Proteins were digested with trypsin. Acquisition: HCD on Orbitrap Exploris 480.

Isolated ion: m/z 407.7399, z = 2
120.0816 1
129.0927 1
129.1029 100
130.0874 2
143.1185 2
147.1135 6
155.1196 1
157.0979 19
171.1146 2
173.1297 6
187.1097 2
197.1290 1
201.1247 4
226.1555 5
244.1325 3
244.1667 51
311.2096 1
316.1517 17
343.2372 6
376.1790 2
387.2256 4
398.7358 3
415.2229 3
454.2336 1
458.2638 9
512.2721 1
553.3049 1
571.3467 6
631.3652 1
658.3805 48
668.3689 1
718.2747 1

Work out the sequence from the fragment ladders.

The precursor at m/z 407.7399, charge 2+, has a neutral mass of 813.465 Da.

Beginning at water plus a proton (19.018), read the y ions from the C-terminus:
y1 147.1135: +128.0957 = K
y2 244.1667: +97.0532 = P
y3 343.2372: +99.0705 = V
y4 458.2638: +115.0266 = D
y5 571.3467: +113.0829 = L/I
y6 658.3805: +87.0338 = S
What is left from the last y ion to MH+: 156.09 = maybe R, or G + V; order not shown

We read the b series from the N-terminus, starting from a proton (1.007):
b 157.0979: +156.0906 = maybe R, or G + V; order not shown
b 244.1325: +87.0346 = S
b 668.3689: +424.2364 = a gap, not read here
From the last b ion to the whole peptide (MH+ - H2O): 128.09 = K

From these steps alone: {156.0906}SLDVPK. Mass does not tell L from I, so L stands for either.

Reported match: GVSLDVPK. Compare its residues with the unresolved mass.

- GV: calculated 156.090, observed 156.0906
Peptide mass: 813.460 Da (calculated).

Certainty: 99%
Peak labels:
a2: 129.1029
y1-NH3: 130.0874
y1: 147.1135
b2: 157.0979
internal SL-CO: 173.1297
internal VS: 187.1097
internal VP: 197.1290
internal SL: 201.1247
y2-H2O: 226.1555
b3: 244.1325
y2: 244.1667
internal SLD: 316.1517
y3: 343.2372
precursor-H2O++: 398.7358
internal VSLD: 415.2229
b5-H2O: 454.2336
y4: 458.2638
b6-H2O: 553.3049
y5: 571.3467
y6: 658.3805
b7: 668.3689